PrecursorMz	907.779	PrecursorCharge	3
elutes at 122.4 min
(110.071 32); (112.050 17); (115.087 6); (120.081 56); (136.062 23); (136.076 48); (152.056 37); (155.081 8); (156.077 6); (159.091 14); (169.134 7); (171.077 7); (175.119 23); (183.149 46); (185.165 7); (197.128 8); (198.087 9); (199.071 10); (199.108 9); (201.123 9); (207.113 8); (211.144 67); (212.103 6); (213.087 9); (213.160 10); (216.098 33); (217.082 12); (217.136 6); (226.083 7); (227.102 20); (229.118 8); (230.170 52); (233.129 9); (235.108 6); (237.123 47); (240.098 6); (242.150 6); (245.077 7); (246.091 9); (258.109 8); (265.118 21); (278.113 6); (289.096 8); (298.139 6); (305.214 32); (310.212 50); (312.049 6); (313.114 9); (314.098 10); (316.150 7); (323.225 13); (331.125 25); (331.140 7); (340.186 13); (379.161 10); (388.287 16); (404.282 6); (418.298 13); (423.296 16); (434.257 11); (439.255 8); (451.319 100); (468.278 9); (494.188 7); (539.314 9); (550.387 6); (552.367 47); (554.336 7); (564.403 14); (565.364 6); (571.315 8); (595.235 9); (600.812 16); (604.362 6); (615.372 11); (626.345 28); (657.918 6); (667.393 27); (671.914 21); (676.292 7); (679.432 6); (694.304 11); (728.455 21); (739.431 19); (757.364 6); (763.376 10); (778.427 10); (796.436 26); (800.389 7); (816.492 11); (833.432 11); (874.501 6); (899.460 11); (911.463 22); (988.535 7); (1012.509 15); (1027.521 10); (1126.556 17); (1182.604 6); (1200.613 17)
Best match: TYNTDVPLVLMNSFNTDEDTK[+304.2071] (0.99)
Chemical formula: C112[13C]7H186N26[15N]2O42S | Intensity explained: 39% | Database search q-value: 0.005 | Species: Homo sapiens | Measured neutral mass: 2720.315 Da | Stretches of unproven order: T1-Y2, T4-D5, P7-F14
Explained peaks: 120.081 = imm F; 136.076 = imm Y; 237.123 = a2; 265.118 = b2; 298.139 = int(TDV-H2O); 305.214 = intact tag; 310.212 = int(VPL); 313.114 = int(NTD-H2O); 316.150 = int(TDV); 331.125 = int(NTD); 379.161 = b3; 423.296 = int(PLVL); 451.319 = y1; 494.188 = int(YNTD); 552.367 = y2; 554.336 = int(PLVLM); 595.235 = b5; 667.393 = y3; 676.292 = b6-H2O; 694.304 = b6; 778.427 = y4-H2O; 796.436 = y4; 911.463 = y5; 1012.509 = y6; 1126.556 = y7

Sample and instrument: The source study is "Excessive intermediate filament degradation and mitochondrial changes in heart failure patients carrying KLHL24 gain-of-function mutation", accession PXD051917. The biological material was derived from Homo sapiens. The proteins were cleaved with trypsin. Mass spectrometer: Orbitrap Exploris 480. Fragmentation method: HCD.